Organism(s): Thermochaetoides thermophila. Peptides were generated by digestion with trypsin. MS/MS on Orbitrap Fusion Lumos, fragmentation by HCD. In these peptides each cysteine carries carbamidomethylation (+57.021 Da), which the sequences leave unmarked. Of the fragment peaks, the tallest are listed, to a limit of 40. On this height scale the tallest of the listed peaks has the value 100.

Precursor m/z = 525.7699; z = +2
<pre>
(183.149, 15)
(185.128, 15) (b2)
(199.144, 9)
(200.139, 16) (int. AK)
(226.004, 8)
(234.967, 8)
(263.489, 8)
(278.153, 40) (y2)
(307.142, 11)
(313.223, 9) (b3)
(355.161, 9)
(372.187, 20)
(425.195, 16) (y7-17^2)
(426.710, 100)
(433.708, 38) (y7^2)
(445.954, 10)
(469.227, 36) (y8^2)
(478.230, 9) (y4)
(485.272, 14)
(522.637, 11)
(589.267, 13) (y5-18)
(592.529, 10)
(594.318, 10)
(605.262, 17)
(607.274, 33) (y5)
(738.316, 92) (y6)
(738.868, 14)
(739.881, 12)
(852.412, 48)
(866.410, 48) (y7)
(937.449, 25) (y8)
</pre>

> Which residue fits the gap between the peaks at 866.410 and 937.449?
The residue matching the gap of 71.039 is alanine (A), residue mass 71.037.

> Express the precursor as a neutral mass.
(m/z − 1.00728) × 2 = 1049.525 Da.

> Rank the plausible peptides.
LAKMEAEMK
Probability correct: 0.99

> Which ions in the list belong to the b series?
b2 and b3.

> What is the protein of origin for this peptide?
Septin-like protein (CTHT_0032480, G0S572, Chaetomium thermophilum), residues 508 to 516.